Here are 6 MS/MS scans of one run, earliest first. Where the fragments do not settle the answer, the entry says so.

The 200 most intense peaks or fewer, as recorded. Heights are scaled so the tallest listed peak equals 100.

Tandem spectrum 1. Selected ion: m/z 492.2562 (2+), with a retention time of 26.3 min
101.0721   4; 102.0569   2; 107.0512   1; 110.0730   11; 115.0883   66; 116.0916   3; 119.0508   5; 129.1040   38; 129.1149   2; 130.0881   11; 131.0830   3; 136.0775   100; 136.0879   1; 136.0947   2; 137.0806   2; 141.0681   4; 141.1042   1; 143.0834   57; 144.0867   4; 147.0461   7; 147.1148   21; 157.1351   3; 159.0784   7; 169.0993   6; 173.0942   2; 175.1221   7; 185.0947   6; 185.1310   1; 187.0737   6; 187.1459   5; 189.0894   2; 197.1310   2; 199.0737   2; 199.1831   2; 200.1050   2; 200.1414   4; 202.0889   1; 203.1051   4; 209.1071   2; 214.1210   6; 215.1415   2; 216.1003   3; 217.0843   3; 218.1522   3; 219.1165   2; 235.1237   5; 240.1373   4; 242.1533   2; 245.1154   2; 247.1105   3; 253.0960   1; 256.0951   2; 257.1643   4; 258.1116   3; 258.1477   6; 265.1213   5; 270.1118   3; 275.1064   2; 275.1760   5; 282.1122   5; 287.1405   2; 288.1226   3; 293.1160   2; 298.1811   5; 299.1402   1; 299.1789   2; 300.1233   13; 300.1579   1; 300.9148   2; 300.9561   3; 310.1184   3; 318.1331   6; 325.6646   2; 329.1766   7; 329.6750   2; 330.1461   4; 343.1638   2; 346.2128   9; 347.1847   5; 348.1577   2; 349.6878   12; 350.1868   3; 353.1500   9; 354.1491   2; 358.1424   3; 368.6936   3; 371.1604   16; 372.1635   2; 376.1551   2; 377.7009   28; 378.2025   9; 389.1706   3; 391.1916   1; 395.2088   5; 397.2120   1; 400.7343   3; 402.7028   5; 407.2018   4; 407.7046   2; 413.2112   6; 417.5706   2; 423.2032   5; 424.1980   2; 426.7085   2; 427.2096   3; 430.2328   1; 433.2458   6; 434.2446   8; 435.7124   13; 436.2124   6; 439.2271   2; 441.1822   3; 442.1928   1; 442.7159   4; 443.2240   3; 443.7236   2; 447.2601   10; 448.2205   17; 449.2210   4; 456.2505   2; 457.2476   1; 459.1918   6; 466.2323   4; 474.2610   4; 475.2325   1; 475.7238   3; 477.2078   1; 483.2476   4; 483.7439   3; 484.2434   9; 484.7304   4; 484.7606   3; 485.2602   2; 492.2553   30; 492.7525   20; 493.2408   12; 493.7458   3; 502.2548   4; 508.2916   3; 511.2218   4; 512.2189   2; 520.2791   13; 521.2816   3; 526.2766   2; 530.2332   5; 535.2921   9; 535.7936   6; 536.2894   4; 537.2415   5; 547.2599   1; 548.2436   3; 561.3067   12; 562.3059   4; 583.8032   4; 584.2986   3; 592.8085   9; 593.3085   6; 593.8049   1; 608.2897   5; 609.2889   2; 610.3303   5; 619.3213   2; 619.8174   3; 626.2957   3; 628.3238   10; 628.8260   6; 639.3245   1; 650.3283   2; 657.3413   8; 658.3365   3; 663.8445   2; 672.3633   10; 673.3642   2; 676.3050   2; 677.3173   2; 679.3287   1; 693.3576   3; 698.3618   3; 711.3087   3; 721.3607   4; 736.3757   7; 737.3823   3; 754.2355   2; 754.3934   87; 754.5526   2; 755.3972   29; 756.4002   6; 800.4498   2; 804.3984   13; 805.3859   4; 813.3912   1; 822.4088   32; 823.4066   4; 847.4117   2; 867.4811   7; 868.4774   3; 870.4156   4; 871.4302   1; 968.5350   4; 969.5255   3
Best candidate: IGDHLGTDR
Match confidence: 90%
Modifications: none
Precursor error: +14.9 ppm
Explained intensity: 14%
Backbone bonds with an ion: 6 of 8
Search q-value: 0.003
Stretches of unproven order: G6-D8
Ion assignments: 175.12 -> y1, 448.22 -> y4, 561.31 -> y5, 698.36 -> y6, 349.69 -> y6(2+), 813.39 -> y7, 407.20 -> y7(2+), 870.42 -> y8, 435.71 -> y8(2+), 423.20 -> b4, 216.10 -> y4-NH3(2+), 426.71 -> y8-H2O(2+), 258.15 -> a3, 395.21 -> a4, 483.25 -> p-H2O(2+), 492.26 -> p(2+), 110.07 -> imm(H), 129.11 -> imm(R), 350.19 -> y6(2+) isotope, 407.70 -> y7(2+) isotope, 436.21 -> y8(2+) isotope, 449.22 -> y4 isotope, 492.75 -> p(2+) isotope, 562.31 -> y5 isotope

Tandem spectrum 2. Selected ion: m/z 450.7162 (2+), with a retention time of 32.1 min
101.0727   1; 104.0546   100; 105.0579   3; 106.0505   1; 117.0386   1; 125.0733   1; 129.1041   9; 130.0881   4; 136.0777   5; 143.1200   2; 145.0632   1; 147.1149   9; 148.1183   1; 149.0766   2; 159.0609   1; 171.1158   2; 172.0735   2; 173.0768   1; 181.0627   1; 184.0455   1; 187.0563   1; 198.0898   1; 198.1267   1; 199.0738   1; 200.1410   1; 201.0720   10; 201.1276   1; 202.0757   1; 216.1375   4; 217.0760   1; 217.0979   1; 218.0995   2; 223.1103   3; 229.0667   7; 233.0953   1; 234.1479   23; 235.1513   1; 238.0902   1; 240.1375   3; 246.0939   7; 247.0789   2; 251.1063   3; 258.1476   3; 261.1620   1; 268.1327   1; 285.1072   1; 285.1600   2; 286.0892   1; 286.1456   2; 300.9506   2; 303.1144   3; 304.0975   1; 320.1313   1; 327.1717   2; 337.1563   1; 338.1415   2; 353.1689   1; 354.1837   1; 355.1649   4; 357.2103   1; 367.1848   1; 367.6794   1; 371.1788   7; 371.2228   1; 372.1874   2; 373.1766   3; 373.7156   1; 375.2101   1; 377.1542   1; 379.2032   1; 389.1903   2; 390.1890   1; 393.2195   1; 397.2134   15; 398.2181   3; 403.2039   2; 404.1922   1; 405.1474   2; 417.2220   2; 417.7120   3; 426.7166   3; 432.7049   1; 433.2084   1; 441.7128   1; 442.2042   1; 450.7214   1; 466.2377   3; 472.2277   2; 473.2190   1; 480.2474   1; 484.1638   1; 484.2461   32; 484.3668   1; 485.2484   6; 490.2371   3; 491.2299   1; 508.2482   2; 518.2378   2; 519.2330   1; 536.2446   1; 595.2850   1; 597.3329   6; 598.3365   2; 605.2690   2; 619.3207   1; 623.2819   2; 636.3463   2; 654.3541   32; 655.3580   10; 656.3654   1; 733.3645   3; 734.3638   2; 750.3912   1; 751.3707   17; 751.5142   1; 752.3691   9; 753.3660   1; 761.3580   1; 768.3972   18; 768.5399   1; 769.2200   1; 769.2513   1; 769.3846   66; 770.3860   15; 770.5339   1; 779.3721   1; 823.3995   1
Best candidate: unassigned

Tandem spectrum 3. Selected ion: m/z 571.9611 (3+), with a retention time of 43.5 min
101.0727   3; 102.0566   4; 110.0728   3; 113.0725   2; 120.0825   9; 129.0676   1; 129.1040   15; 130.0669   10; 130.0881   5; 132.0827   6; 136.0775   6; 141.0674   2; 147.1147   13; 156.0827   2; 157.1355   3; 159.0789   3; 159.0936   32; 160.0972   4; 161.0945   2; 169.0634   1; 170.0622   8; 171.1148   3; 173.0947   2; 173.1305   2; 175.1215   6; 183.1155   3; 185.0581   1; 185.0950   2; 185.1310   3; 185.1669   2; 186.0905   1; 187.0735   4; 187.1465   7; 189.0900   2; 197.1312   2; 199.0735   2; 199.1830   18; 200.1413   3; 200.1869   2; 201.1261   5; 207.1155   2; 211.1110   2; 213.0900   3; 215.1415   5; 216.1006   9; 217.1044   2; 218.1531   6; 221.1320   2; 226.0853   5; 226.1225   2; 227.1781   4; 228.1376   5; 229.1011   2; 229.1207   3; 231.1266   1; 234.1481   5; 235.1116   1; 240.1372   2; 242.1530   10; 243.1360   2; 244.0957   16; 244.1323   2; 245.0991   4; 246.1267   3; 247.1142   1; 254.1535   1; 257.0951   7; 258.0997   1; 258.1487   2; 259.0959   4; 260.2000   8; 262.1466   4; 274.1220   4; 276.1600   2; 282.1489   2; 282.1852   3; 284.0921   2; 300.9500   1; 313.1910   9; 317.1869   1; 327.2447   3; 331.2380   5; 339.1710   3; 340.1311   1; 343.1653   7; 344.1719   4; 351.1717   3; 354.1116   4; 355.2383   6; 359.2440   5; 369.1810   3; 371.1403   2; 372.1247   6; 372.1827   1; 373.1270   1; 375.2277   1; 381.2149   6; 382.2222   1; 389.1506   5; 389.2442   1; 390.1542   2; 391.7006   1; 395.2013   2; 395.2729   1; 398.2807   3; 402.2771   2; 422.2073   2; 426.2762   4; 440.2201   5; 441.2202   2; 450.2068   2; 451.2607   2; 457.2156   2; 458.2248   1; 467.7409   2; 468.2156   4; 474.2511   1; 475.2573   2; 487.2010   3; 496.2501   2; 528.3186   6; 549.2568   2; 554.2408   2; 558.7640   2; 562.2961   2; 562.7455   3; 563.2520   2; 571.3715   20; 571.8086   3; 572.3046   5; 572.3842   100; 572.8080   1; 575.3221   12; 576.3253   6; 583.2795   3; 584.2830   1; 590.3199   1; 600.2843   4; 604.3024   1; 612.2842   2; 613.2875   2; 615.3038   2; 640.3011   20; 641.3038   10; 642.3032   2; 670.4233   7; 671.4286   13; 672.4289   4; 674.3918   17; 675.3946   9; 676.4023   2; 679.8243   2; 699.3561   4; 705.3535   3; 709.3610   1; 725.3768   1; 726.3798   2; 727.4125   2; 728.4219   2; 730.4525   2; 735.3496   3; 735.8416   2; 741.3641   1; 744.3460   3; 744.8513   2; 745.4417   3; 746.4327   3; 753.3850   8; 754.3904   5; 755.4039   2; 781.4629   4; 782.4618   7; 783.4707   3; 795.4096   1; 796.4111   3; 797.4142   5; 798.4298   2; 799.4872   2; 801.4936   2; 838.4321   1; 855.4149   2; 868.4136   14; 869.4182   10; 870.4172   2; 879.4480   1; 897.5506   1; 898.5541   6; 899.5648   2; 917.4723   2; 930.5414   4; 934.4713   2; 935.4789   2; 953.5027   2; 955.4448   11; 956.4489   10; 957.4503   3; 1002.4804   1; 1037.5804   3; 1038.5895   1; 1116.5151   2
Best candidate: none found

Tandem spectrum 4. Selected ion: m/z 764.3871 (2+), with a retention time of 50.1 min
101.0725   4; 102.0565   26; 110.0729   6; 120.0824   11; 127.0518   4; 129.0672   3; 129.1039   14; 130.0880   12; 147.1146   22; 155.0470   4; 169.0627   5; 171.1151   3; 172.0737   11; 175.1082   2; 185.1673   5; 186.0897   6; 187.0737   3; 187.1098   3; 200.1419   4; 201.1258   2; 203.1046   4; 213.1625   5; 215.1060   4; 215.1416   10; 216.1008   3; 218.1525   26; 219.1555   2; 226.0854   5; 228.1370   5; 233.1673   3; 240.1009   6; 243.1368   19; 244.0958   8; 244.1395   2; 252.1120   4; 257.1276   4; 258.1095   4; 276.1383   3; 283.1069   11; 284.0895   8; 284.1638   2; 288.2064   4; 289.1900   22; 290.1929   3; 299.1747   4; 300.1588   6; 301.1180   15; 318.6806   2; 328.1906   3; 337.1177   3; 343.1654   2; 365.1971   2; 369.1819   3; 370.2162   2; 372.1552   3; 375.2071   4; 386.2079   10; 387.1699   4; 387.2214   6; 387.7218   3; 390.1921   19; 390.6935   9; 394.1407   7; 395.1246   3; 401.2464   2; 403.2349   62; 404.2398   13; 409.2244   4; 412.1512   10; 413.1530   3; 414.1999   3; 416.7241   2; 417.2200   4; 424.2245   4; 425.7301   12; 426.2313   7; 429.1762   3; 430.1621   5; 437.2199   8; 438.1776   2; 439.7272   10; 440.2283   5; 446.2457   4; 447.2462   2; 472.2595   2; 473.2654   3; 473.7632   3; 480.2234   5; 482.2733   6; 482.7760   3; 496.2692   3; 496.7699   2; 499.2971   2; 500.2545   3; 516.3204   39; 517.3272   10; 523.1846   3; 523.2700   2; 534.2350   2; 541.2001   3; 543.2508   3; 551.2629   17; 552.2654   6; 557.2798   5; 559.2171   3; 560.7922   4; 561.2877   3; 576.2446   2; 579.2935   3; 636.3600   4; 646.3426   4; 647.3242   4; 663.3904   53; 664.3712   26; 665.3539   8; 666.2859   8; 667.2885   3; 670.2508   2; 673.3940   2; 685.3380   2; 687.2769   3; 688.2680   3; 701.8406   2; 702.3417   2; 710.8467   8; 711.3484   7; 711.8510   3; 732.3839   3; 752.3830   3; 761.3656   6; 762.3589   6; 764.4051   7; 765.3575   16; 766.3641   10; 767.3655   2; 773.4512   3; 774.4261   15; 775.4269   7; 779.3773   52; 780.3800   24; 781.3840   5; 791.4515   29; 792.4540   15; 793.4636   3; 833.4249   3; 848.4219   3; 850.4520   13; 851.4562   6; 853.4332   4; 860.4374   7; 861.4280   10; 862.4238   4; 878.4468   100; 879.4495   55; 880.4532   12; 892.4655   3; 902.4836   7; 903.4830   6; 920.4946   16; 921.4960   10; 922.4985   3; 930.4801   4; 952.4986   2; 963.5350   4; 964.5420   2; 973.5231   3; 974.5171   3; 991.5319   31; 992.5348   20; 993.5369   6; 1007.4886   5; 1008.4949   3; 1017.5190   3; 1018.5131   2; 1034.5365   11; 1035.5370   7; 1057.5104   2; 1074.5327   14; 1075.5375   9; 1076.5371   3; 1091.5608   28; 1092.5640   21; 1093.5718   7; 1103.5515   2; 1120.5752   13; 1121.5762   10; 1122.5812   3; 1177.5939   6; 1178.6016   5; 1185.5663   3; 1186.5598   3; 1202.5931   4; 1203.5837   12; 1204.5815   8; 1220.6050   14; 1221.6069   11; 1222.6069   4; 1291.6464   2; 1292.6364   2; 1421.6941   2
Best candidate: no confident match

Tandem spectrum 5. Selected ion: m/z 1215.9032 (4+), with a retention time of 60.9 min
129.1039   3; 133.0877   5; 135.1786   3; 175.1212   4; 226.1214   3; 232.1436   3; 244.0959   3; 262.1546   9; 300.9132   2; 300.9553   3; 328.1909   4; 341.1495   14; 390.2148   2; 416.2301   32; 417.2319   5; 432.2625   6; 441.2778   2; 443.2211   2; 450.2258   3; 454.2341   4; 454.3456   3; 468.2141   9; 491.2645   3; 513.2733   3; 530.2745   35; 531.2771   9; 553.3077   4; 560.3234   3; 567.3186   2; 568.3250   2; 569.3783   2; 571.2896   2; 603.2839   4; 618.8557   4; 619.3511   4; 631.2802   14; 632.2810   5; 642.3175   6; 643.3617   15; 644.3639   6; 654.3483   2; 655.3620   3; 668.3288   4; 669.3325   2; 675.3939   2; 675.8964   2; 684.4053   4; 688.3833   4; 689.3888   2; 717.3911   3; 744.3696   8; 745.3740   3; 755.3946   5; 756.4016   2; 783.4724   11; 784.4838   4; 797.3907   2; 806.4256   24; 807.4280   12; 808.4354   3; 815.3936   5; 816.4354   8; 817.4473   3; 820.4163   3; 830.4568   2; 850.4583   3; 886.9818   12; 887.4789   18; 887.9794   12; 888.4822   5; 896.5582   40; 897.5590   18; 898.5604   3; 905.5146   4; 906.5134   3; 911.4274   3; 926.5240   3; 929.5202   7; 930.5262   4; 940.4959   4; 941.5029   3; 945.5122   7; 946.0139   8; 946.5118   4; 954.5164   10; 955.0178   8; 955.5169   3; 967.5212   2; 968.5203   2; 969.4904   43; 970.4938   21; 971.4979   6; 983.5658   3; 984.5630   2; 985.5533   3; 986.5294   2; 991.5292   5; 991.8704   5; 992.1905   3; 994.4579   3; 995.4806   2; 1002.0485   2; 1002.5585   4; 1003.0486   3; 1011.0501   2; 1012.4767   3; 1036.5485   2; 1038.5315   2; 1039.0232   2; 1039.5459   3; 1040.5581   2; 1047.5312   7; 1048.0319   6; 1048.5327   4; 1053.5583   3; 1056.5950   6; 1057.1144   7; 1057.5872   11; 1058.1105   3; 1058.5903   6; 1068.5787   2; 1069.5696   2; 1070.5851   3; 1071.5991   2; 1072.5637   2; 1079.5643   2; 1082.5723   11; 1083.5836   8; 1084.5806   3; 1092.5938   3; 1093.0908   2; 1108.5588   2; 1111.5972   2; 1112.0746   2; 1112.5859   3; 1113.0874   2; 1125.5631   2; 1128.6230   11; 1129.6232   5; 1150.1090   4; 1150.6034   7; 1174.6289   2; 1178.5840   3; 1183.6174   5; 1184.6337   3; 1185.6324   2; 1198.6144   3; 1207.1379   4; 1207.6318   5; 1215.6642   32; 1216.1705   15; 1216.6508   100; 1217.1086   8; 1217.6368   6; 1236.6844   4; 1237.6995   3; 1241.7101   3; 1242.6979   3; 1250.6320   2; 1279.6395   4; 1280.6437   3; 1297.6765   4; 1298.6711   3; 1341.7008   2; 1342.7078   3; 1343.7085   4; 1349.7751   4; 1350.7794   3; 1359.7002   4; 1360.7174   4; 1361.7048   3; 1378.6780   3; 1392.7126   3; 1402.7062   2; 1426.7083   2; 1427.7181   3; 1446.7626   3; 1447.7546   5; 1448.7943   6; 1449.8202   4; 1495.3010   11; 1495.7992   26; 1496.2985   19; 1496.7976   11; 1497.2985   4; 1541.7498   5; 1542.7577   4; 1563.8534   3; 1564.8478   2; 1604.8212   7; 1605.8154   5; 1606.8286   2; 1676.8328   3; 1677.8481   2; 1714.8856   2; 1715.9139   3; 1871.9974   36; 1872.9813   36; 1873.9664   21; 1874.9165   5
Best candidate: no reliable match

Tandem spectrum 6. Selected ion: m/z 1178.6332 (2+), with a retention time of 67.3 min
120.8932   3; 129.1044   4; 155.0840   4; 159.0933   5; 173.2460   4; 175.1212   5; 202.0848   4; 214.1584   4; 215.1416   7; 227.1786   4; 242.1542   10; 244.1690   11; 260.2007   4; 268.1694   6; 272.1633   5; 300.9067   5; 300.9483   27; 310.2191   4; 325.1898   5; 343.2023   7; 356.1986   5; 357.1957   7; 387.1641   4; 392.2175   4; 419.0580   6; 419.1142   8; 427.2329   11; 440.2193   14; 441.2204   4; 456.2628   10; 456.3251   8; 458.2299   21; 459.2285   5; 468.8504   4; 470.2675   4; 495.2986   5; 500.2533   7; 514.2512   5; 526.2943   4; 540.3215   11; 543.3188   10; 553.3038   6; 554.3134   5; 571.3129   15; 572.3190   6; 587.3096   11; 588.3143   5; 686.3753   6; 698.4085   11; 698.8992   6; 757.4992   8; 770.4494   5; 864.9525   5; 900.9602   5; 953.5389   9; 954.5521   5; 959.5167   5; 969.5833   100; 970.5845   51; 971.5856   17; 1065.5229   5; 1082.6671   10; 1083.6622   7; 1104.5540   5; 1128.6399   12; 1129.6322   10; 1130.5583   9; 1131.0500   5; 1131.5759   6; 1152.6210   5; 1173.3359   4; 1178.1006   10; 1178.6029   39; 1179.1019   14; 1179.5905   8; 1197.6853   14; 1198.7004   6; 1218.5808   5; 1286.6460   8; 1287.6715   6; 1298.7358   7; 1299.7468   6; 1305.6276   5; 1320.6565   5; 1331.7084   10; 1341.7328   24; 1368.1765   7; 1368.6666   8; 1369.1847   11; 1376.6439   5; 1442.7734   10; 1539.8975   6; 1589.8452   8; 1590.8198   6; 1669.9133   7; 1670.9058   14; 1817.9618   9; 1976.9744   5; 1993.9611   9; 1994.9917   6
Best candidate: not identified
Part of the spectrum fits: AVANAIVEFTPADVESALALEVK, 2+, precursor 1179.15. Ions: 427.23 -> b5, 1341.73 -> y13, 1442.77 -> y14, 1589.85 -> y15, 1817.96 -> y17

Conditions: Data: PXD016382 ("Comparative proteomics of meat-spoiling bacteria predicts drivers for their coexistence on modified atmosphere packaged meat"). Experimental condition: material: bacterial cells; medium: meat simulation medium; time: exponential growth phase. Cleaved with trypsin. Setup: Q Exactive HF-X, HCD.